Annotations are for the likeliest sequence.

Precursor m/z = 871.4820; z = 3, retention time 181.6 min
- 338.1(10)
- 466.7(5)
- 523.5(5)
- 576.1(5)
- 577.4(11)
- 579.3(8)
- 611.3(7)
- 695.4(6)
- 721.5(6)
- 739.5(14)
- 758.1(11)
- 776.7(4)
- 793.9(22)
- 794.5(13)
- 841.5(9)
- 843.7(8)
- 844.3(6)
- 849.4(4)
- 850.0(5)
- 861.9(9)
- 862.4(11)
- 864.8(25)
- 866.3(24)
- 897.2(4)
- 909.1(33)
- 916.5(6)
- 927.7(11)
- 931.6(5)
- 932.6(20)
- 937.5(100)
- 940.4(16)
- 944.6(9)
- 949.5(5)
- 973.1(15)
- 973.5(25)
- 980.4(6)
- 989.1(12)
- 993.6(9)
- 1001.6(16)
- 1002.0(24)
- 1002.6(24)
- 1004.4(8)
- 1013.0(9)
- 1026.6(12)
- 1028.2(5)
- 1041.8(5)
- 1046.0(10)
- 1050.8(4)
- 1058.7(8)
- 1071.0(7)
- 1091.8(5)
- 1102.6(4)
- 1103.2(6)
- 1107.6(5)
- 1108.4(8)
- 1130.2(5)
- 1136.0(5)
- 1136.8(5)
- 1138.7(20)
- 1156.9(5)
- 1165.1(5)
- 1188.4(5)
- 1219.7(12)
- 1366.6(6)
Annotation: {"338.1": "y2", "931.6": "y8", "793.9": "y14++", "843.7": "y15++", "909.1": "y16++", "937.5": "y17++", "973.5": "y18++", "1002.0": "y19++", "1107.6": "y21++", "611.3": "b6", "739.5": "b8", "927.7": "b10", "1026.6": "b11", "841.5": "b17++", "989.1": "b20++", "1046.0": "b21++", "1102.6": "b22++", "1219.7": "b24++", "721.5": "b8-H2O"}
Matches:
1. ADLVVLGAGMVPVTKDDPVVNLAYR [confident]
Formula: C117H194N30O35S; Mass error: +7.6 ppm; Neutral mass: 2611.424 Da; Residues the ladder does not order: A1-V4, V5-L6, P12-D17, P18-V20

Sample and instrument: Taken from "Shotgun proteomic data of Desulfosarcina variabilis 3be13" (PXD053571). Sample source (organism): Desulfosarcina variabilis str. Montpellier. The digest was prepared with trypsin. Instrument: Bruker Daltonics amaZon series. MS2 resolution: low (0.5 m/z tolerance).